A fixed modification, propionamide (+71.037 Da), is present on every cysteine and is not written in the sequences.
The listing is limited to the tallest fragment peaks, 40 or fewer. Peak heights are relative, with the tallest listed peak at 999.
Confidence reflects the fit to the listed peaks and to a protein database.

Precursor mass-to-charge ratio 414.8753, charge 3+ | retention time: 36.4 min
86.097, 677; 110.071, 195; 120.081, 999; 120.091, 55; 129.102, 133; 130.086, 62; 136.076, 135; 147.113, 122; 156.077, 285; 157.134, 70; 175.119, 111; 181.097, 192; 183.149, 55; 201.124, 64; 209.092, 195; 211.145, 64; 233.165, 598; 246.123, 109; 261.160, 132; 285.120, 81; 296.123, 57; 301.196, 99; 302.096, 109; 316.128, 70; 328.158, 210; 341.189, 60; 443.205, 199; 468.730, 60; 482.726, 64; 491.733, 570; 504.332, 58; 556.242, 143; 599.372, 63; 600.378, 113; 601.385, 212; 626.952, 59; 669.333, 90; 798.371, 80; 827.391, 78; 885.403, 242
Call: FLPSELRDEH (99%)
Modifications: none | Monoisotopic mass: 1241.6041 Da | Error: +0.0 ppm | Matched intensity: 67% | Bond coverage: 7 of 9 | Taxon: Bos taurus
Assigned peaks: immonium L/I at 86.097, immonium H at 110.071, immonium F at 120.081, y1 at 156.077, LP-CO internal at 183.149, LP internal at 211.145, a2 at 233.165, b2 at 261.160, y2 at 285.120, y8+++ at 328.158, y7++ at 443.205, y8-H2O++ at 482.726, y8++ at 491.733, y4 at 556.242, y5 at 669.333, y6 at 798.371, y7 at 885.403

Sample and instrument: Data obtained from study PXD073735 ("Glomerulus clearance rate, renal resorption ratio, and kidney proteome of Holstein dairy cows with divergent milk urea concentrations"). The sample was taken from Bos taurus. The protease here was trypsin. Instrument used: Q Exactive HF.